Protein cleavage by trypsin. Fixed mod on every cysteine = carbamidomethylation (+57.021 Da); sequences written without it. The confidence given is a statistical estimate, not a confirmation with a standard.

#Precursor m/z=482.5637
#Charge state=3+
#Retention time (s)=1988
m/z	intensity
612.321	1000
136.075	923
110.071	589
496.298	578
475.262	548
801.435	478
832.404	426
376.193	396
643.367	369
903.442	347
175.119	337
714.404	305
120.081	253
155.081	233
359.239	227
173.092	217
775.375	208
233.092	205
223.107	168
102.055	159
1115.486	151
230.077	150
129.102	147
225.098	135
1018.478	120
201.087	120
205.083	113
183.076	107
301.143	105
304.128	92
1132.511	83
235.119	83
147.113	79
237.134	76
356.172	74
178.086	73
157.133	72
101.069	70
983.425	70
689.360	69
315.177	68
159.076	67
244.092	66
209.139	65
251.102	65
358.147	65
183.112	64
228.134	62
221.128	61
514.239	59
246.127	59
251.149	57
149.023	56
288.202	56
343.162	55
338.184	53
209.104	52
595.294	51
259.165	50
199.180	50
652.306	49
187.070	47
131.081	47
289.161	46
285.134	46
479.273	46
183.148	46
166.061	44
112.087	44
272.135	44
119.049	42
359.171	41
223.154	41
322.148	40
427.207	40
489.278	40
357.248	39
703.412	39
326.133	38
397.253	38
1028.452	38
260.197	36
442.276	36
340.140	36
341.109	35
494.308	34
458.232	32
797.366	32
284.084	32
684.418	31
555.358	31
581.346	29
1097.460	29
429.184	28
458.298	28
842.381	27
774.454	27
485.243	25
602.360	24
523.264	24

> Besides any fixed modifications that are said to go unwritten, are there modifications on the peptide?
No, nothing to report.

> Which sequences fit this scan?
EALNDAGYHVSNR - 99%

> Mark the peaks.
a1 102.055, imm(H) 110.071, imm(R-NH3) 112.087, imm(Y) 136.075, DA-CO internal 159.076, a2 173.092, y1 175.119, b2-H2O 183.076, DA internal 187.070, b2 201.087, HV-CO internal 209.139, LN internal 228.134, ND internal 230.077, HV internal 237.134, DAG internal 244.092, y2-NH3 272.135, y2 289.161, LND internal 343.162, y3-NH3 359.171, y3 376.193, AGYH internal 429.184, y4-NH3 458.232, y4 475.262, y5-NH3 595.294, y5 612.321, y7 832.404, y8 903.442, y9 1018.478, y10-NH3 1115.486, y10 1132.511
Probably mixed in: YSAFHAIR, charge 2, m/z 482.75; its peaks: b2 251.102, y2 288.202, y3 359.239, y4 496.298, y5 643.367, y6 714.404, y7 801.435